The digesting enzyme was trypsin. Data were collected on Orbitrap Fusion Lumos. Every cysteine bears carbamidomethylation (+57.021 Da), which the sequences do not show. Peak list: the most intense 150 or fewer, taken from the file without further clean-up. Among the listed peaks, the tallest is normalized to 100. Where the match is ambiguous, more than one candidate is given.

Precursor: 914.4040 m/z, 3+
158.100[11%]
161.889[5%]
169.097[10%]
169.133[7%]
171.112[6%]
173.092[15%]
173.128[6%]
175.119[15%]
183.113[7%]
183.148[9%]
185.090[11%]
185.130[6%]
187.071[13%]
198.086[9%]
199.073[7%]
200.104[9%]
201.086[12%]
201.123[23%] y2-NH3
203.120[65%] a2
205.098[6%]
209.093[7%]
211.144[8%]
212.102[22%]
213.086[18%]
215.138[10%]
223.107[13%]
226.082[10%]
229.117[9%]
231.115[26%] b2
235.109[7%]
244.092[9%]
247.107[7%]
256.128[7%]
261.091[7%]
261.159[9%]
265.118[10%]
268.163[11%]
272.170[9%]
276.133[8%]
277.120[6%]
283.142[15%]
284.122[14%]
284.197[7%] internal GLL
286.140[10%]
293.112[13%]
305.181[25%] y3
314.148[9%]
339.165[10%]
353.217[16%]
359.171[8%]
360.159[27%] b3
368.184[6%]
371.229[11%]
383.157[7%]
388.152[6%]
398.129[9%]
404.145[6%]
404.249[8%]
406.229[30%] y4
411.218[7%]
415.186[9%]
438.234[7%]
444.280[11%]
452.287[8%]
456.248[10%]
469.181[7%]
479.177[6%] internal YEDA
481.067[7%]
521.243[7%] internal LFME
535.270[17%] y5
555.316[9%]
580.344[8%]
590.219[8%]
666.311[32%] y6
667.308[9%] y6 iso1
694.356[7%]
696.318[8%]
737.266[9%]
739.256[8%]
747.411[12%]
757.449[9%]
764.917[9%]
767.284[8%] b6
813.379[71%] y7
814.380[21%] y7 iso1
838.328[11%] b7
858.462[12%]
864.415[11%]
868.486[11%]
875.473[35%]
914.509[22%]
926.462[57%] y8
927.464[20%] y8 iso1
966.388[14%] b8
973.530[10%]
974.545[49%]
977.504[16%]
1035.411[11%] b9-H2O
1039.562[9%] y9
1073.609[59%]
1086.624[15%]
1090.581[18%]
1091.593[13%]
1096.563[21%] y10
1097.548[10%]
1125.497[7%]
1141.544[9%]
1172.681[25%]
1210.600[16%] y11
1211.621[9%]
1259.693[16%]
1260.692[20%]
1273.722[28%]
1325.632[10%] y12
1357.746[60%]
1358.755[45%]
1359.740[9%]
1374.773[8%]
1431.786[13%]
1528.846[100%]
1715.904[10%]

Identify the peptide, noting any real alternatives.
MVEYEDAQSYAEDNGLLFMETSAK (prob. 99%)

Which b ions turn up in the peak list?
b2, b3, b6, b7 and b8.

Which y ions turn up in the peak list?
y3, y4, y5, y6, y7, y8, y9, y10, y11 and y12.